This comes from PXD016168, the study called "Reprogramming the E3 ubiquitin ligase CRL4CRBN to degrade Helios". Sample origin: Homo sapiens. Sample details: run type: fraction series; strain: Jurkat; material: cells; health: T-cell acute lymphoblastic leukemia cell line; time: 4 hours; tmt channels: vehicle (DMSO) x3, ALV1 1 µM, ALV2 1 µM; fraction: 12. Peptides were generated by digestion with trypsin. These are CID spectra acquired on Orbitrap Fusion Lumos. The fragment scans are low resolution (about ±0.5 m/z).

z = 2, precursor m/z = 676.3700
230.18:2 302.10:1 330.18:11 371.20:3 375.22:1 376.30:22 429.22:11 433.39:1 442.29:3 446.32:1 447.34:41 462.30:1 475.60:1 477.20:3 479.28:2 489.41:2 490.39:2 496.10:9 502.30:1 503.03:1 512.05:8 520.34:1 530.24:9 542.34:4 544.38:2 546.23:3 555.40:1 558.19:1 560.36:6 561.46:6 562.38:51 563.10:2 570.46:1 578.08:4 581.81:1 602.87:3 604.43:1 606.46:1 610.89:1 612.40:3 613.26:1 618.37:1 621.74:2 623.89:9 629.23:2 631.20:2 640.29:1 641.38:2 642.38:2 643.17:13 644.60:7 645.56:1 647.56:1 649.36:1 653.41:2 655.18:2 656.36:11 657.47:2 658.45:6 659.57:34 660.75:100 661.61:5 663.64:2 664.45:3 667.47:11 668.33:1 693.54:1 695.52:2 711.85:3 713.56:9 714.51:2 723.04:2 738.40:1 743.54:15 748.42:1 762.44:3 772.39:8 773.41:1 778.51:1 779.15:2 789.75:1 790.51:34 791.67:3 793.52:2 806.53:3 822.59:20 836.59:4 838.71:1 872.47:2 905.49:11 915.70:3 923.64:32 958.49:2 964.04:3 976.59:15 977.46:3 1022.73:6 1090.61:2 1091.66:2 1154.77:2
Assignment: DDVVTFIDAK[TMT6plex]
Conf.: confident, 99%
Molecular formula: C58[13C]4H99N12[15N]O20
Calculated mass: 1350.7234 Da
Matched intensity: 49%
Cleavages seen: 7 of 9
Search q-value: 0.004
Protein's organism: Homo sapiens
Measured neutral mass: 1350.725 Da
Annotation:
m/z 562.38: y3+
m/z 447.34: y2+
m/z 790.51: b7+
m/z 923.64: y6+
m/z 376.30: y1+
m/z 822.59: y5+
m/z 976.59: b9+
m/z 905.49: b8+
m/z 667.47: precursor-H2O++
m/z 429.22: b4+
m/z 330.18: b3+
m/z 530.24: b5+
m/z 772.39: b7-H2O+
m/z 512.05: y7++
m/z 561.46: y8++
m/z 1022.73: y7+
m/z 658.45: y4-NH3+
m/z 762.44: a7+
m/z 977.46: b9+ isotope
m/z 791.67: b7+ isotope
m/z 958.49: b9-H2O+
m/z 544.38: y3-H2O+
m/z 773.41: b7-H2O+ isotope